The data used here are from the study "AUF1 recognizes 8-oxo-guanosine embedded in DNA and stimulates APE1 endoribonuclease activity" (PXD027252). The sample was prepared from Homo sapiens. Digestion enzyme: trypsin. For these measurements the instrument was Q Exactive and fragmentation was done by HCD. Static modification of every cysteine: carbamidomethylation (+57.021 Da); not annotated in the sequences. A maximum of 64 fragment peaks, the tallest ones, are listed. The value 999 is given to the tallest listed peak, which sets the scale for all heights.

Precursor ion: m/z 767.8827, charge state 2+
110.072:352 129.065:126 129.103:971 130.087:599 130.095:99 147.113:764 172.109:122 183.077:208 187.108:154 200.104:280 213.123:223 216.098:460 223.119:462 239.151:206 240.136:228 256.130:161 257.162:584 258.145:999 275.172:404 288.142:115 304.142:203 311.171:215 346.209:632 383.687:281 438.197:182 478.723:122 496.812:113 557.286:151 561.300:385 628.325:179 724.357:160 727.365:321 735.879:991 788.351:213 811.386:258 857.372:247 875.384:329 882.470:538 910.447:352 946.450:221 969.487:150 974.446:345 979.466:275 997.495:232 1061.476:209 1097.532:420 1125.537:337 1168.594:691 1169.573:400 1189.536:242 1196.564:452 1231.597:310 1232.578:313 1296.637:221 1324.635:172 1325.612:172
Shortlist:
* M[+15.9949]RPGVACSVSQAQK (99%)
Chemical formula: C61H107N21O21S2
Precursor error: +7.6 ppm
Share of listed intensity explained: 52%
Backbone bonds with an ion: 10 of 13
Protein match: Large ribosomal subunit protein uL6 (RPL9, P32969)
Identified fragments: 147.113 y1, 275.172 y2, 346.209 y3, 561.300 y5, 1231.597 y12, 304.142 b2, 557.286 b5, 628.325 b6, 788.351 b7, 875.384 b8, 438.197 b8^2, 974.446 b9, 1061.476 b10, 1189.536 b11, 129.103 y1-H2O, 130.087 y1-NH3, 257.162 y2-H2O, 258.145 y2-NH3, 724.357 b7-CH4SO, 811.386 b8-CH4SO, 857.372 b8-H2O, 478.723 b9-H2O^2, 1324.635 b13-CH4SO, 735.879 parent-CH4SO^2